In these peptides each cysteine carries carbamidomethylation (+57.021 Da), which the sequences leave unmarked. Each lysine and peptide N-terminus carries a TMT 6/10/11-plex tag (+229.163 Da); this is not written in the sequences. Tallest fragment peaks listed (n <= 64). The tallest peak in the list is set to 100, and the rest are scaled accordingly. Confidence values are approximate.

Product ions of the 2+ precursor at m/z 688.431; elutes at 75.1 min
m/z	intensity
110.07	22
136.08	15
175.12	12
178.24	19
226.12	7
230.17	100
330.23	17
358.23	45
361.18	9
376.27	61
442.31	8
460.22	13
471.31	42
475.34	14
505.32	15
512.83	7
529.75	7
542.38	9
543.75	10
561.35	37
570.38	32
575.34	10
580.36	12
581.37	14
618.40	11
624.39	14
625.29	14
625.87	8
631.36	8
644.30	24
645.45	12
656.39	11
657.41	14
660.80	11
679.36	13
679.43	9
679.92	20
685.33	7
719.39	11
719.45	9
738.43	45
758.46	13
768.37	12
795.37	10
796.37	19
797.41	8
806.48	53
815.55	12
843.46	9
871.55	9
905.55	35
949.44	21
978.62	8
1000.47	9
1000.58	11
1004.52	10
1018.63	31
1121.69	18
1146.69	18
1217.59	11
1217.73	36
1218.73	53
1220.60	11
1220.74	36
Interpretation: QLVSTLEK
ID confidence: 99%
Alternatives: none found
Elemental formula: C56[13C]8H112N12[15N]2O18
Protein match: Myosin heavy chain 14 (MYH14, A0ABI8A7B1)
Position in protein: 1409-1416
Observed mass: 1374.847 Da
Peak annotations:
230.17,tag ion
330.23,a1
358.23,b1
376.27,y1
471.31,b2
505.32,y2
542.38,a3
570.38,b3
618.40,y3
657.41,b4
679.43,parent-H2O 2+
679.92,parent-NH3 2+
719.45,y4
758.46,b5
806.48,y5
871.55,b6
905.55,y6
1000.58,b7
1018.63,y7

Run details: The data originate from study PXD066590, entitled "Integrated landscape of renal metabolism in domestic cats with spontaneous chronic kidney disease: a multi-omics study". The sample material stems from Felis catus. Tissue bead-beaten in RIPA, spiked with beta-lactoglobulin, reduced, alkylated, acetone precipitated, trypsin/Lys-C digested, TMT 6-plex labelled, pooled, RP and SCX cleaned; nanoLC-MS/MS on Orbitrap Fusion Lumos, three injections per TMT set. Recorded for this sample: material: kidney cortex. Cleavage enzyme: trypsin. Spectrometer: Orbitrap Fusion Lumos.